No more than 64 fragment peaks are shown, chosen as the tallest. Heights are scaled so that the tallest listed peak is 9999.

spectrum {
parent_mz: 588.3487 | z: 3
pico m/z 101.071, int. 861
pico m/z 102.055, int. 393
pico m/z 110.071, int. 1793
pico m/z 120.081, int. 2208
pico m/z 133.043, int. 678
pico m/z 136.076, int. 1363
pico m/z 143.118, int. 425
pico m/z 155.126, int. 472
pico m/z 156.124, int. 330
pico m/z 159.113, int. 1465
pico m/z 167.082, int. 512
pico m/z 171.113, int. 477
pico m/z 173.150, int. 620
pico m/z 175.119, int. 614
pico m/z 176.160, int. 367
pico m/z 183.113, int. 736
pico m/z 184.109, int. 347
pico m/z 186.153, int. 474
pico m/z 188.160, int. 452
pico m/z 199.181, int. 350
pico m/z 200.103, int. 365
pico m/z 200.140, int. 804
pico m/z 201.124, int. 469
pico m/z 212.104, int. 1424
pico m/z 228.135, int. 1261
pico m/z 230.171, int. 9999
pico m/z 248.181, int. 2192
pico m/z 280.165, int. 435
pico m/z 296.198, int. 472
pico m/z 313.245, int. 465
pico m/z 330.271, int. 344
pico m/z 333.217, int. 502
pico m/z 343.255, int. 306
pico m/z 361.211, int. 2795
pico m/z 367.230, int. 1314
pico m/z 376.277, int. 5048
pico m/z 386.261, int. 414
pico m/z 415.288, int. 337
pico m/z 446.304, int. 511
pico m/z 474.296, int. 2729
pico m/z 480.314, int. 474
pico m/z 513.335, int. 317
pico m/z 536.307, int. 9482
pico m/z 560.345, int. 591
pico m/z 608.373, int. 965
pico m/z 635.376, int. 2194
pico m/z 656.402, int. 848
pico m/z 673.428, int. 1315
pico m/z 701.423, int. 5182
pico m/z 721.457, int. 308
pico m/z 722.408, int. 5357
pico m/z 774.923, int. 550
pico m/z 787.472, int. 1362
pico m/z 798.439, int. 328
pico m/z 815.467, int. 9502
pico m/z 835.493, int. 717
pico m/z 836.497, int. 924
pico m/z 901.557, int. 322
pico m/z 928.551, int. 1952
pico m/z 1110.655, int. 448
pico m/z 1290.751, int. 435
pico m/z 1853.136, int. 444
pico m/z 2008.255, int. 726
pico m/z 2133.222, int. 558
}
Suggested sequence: [+229.1629]-MININILSVC[+57.0215]K[+229.1629] 0.99
Mods: a TMT 6/10/11-plex tag on the N-terminus, carbamidomethylation on C10 and a TMT 6/10/11-plex tag on K11 | Chemical formula: C72[13C]8H141N17[15N]2O20S2 | Precursor error: -0.5 ppm | Share of listed intensity explained: 69% | Backbone bonds with an ion: 9 of 10 | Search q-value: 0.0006 | Protein match: Very-long-chain 3-oxoacyl-CoA reductase (HSD17B12, Q53GQ0) | Protein positions: 157-167 | Neutral mass: 1762.024 Da
Fragment ions: 133.04: immonium C(cam) | 183.11: int. LS-H2O | 200.14: int. IN-CO | 201.12: int. LS | 228.14: int. IN | 230.17: cleaved tag | 333.22: a1 | 361.21: b1 | 376.28: y1 | 446.30: a2 | 474.30: b2 | 536.31: y2 | 560.35: a3 | 635.38: y3 | 673.43: a4 | 701.42: b4 | 722.41: y4 | 787.47: a5 | 798.44: b5-NH3 | 815.47: b5 | 835.49: y5 | 928.55: b6 | 1110.66: b8-H2O

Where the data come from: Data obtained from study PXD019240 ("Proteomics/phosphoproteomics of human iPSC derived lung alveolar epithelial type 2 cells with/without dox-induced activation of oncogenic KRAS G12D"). Species: Homo sapiens. Sample conditions: strain: iPSC line with NKX2-1 GFP and SFTPC tdTomato reporters; material: iPSC-derived alveolar epithelial type 2 cells; genotype: doxycycline-inducible KRAS G12D in AAVS1; extract: whole proteome; tmt mix: doxycycline vs vehicle. Proteolysis was carried out with trypsin. What were the spectra measured on? Q Exactive HF-X. The peak lists were processed by MaxQuant, which moves fragments of known charge to their 1+ m/z.